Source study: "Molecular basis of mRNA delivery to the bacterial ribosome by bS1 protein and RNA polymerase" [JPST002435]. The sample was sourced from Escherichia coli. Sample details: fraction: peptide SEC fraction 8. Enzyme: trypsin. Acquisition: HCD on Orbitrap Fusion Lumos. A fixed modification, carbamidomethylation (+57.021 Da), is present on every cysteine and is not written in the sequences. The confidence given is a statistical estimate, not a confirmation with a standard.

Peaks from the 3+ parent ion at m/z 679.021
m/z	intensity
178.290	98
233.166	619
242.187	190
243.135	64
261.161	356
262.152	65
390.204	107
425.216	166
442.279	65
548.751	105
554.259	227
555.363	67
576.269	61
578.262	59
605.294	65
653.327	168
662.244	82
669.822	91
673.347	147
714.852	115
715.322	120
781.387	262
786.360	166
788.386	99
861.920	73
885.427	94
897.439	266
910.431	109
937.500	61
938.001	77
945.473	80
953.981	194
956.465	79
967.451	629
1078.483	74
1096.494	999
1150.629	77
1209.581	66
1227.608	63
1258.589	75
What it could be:
1. KIAFFGLGSSAAVAHDAMNK	almost certain
Modified residues: none; Elemental formula: C91H143N25O26S; Explained intensity: 29%; Cleavages seen: 11 of 19; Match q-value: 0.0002; Protein: HTH-type transcriptional regulator HexR (hexR, P46118); Residues: 130-149; Species: Escherichia coli
What each peak is:
242.187	b2
442.279	b4-H2O
578.262	y5
673.347	parent-NH3+++
714.852	y15++
715.322	y6
786.360	y7
788.386	y16++
861.920	y17++
885.427	y8
897.439	y18++
945.473	y19-NH3++
953.981	y19++
956.465	y9
1150.629	b12
1258.589	y13